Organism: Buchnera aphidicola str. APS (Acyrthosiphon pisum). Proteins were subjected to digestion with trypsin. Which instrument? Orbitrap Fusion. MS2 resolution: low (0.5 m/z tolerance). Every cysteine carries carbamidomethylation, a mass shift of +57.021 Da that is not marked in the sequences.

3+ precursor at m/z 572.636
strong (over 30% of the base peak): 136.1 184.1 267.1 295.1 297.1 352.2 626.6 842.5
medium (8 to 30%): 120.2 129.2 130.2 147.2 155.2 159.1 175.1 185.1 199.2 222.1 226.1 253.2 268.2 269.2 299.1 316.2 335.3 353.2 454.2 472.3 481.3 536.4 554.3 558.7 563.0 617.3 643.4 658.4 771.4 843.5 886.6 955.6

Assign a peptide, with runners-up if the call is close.
* MYGLPGAALAIWHTSK 0.99

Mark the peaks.
129.2 → y1-H2O
136.1 → imm Y
147.2 → y1
159.1 → imm W
267.1 → a2
295.1 → b2
335.3 → y3
352.2 → b3
454.2 → y4-H2O
472.3 → y4
617.3 → y12-H2O++
626.6 → y12++
658.4 → y5
771.4 → y6
842.5 → y7
843.5 → y7 isotope
955.6 → y8

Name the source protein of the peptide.
PTS system glucose-specific EIICB component (ptsG, P57437), residues 258 to 273.

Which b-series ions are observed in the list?
b2 and b3.

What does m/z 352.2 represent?
Assignment for m/z 352.2: b3, i.e. the first 3 residues (MYG), charge 1+.

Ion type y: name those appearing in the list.
y1, y3, y4, y5, y6, y7, y8 and y12.